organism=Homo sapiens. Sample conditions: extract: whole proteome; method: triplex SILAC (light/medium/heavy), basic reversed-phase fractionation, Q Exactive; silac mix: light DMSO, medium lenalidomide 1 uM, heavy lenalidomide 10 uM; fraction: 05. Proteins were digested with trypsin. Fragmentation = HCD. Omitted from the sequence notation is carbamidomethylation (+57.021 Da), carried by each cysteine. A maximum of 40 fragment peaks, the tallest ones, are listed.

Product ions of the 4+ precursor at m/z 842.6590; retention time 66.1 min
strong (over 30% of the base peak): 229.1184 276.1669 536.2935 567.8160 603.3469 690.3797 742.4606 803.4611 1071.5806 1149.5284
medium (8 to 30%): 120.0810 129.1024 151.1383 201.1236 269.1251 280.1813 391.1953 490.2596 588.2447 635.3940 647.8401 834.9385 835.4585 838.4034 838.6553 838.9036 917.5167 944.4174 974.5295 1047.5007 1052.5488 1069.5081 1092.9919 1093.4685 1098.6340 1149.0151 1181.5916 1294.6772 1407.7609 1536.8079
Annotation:
mz,ion
120.08,imm F
201.12,a2
229.12,b2
269.13,internal PGN
276.17,y2
391.20,y3
490.26,y4
536.29,y10^2
603.35,y5
690.38,y6
803.46,y7
838.40,precursor-NH3^4
838.66,precursor-NH3^4 iso1
838.90,precursor-NH3^4 iso2
974.53,y9
1071.58,y10
1149.02,b19^2
Top hit: IDMDSKFENSNKDLKEELCPGNLSLVDTR, 90%
Modified residues: only the fixed ones
Molecular formula: C141H231N39O52S2
Theoretical neutral mass: 3366.6072 Da
Mass error: -0.1 ppm
Measured neutral mass: 3366.607 Da